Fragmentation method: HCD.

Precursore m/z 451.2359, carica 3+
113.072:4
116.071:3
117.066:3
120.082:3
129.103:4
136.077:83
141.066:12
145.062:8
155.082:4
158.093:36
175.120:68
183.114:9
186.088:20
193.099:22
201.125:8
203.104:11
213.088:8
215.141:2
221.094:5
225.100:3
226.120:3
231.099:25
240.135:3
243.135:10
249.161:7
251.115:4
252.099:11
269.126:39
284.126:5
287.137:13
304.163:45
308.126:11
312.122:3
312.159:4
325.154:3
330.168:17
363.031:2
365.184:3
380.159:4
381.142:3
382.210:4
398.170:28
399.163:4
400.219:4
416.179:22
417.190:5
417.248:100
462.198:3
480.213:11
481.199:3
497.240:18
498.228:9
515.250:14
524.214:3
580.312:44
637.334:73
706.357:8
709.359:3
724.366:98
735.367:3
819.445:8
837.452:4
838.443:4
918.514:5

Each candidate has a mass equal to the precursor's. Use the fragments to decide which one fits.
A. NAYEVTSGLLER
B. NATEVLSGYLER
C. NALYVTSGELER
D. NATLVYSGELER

B, peptide NATEVLSGYLER. Series b and y, matched ions: 4 for A, 11 for B, 4 for C and 6 for D.

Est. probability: 99%
Fragment ions: 117.066 = int(SG-CO), 136.077 = immonium Y, 145.062 = int(SG), 158.093 = a2+, 175.120 = y1+, 183.114 = int(LS-H2O), 186.088 = b2+, 193.099 = int(GY-CO), 201.125 = int(LS), 203.104 = int(TE-CO), 213.088 = int(TE-H2O), 215.141 = int(LE-CO), 221.094 = int(GY), 231.099 = int(TE), 243.135 = int(LE), 269.126 = b3-H2O+, 287.137 = b3+, 304.163 = y2+, 308.126 = int(SGY), 312.159 = int(TEV-H2O), 330.168 = int(TEV), 398.170 = b4-H2O+, 400.219 = y3-NH3+, 416.179 = b4+, 417.248 = y3+, 497.240 = b5-H2O+, 515.250 = b5+, 580.312 = y4+, 637.334 = y5+, 706.357 = y6-H2O+, 724.366 = y6+, 819.445 = y7-H2O+, 837.452 = y7+, 918.514 = y8-H2O+